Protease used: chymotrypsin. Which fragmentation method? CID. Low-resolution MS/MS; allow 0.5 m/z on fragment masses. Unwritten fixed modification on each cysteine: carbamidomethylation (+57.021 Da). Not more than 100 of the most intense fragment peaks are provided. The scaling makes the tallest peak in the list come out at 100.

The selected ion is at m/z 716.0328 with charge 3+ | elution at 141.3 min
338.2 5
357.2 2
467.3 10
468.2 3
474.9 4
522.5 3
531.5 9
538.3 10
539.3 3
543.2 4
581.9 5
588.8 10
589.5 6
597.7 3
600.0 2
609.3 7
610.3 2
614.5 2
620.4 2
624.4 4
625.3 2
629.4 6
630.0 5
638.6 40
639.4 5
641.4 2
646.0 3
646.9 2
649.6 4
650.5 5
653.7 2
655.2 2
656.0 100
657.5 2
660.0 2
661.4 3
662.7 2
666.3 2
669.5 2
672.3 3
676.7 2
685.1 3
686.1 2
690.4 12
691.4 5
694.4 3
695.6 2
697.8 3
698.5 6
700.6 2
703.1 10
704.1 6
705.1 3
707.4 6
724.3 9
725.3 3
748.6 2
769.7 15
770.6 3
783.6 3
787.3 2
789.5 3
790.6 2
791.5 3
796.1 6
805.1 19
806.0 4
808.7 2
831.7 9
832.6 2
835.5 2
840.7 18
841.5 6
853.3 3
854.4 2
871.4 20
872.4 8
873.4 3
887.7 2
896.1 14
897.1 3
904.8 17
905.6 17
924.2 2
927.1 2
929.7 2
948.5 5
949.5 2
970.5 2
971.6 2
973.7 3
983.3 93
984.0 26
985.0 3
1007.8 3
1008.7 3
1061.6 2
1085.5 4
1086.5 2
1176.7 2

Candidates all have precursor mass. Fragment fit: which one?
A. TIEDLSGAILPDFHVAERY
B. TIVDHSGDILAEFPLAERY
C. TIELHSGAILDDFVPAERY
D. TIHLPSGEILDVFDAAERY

D, namely TIHLPSGEILDVFDAAERY. The b and y ions that match come to 8 for A, 11 for B, 9 for C and 26 for D.

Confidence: very strong
Ion assignments:
ion	m/z
y2	338.2
y3	467.3
y4	538.3
y5	609.3
y6	724.3
y7	871.4
y8	970.5
y9	1085.5
y9 2+	543.2
b8	835.5
b9	948.5
b10	1061.6
b10 2+	531.5
b11	1176.7
b11 2+	588.8
b12 2+	638.6
b14 2+	769.7
b15 2+	805.1
b16 2+	840.7
b17 2+	904.8
b18 2+	983.3
b13-H2O 2+	703.1
b16-H2O 2+	831.7
b17-H2O 2+	896.1
b18 3+ or y11 2+	656.0
y3 isotope	468.2
y4 isotope	539.3
y5 isotope	610.3
y6 isotope	725.3
y7 isotope	872.4
b9 isotope	949.5
y8 isotope	971.6
y9 isotope	1086.5